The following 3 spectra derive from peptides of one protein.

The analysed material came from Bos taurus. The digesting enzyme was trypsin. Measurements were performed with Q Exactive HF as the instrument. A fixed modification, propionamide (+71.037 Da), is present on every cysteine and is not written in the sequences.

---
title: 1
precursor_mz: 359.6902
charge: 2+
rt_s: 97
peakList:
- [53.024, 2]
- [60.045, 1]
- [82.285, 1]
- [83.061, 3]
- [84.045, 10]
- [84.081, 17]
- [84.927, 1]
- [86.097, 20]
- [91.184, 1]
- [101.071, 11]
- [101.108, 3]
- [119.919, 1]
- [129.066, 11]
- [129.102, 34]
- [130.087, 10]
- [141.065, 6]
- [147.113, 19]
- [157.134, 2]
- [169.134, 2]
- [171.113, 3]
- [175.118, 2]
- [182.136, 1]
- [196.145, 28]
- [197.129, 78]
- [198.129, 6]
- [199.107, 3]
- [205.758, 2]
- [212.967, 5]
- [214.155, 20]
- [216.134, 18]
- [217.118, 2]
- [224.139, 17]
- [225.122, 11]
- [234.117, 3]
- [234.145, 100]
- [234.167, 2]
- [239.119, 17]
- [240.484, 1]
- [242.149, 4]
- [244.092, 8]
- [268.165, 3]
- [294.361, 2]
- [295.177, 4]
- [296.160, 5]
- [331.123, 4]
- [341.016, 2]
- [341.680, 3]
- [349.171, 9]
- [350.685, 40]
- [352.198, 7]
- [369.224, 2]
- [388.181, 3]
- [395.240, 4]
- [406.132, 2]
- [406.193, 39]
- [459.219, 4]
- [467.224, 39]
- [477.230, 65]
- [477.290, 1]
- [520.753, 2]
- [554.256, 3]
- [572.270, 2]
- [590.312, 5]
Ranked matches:
1. QLAGDSK: 0.99
Fragment assignments:
y1: 147.11
y2: 234.15
y3: 349.17
y4: 406.19
y5: 477.23
y5^2: 239.12
y6: 590.31
b2: 242.15
b6: 572.27
y1-18: 129.10
y1-17: 130.09
y2-18: 216.13
y2-17: 217.12
y4-18: 388.18
y5-18: 459.22
b2-18: 224.14
b2-17: 225.12
b3-18: 295.18
b3-17: 296.16
b4-18: 352.20
b5-18: 467.22
b6-18: 554.26
a1: 101.07
a2: 214.16
parent-18^2: 350.69
internal AG: 129.07
internal AGD: 244.09
internal AGDS: 331.12
immonium S: 60.05
immonium Q-17: 84.05
immonium K-17: 84.08
immonium L/I: 86.10
immonium K: 101.11

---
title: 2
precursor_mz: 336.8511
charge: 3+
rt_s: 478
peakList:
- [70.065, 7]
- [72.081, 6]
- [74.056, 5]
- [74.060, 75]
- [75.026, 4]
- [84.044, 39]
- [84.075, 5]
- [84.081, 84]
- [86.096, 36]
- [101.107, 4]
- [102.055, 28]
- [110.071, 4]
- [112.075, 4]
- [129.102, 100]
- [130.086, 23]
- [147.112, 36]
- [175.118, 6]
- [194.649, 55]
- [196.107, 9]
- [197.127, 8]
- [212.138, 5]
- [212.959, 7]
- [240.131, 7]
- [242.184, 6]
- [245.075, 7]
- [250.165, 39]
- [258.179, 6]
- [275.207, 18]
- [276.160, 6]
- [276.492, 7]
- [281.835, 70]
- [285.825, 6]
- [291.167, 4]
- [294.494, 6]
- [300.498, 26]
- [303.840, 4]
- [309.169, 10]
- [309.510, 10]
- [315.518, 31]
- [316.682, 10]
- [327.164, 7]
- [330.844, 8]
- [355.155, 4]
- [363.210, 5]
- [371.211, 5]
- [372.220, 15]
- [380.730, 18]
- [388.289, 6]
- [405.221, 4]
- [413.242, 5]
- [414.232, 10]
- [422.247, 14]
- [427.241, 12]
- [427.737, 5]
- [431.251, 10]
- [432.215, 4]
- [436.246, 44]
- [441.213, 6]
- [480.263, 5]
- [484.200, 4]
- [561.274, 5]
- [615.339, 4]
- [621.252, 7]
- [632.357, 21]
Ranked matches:
1. M[Oxidation]TKDELKK: 0.99
Fragment assignments:
y1: 147.11
y1^2: 74.06
y2: 275.21
y3: 388.29
y3^2: 194.65
y5: 632.36
y5^2: 316.68
y6^2: 380.73
y7^2: 431.25
b5: 621.25
y1-18: 129.10
y1-17: 130.09
y2-17: 258.18
y4-18^2: 250.17
y5-17: 615.34
y6-17^2: 372.22
y7-18^2: 422.25
parent-64^3: 315.52
parent-18^3: 330.84
immonium E-18: 84.04
immonium K-17: 84.08
immonium L/I: 86.10
immonium K: 101.11
immonium E: 102.06

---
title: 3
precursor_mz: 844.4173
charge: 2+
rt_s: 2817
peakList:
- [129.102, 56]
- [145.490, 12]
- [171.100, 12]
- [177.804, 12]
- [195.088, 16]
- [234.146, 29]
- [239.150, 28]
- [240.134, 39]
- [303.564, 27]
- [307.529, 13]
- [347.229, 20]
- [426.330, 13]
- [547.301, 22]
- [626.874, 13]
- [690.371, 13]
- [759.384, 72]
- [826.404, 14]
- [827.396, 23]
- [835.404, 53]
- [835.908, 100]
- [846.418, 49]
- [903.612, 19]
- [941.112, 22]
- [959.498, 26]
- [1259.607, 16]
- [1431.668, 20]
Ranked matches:
1. QKGDWNLSPDAEISK: 0.99
Fragment assignments:
y2: 234.15
y3: 347.23
y5: 547.30
y7: 759.38
y8: 846.42
y9: 959.50
y11: 1259.61
y13: 1431.67
y1-18: 129.10
b2-18: 239.15
b2-17: 240.13
parent-18^2: 835.40
parent-17^2: 835.91

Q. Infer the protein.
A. D-aspartate oxidase (DDO, P31228).

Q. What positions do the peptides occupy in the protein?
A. MTKDELKK (119-126), QLAGDSK (189-195), QKGDWNLSPDAEISK (238-252).

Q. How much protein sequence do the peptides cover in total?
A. A total of 30 of 341 residues (9%).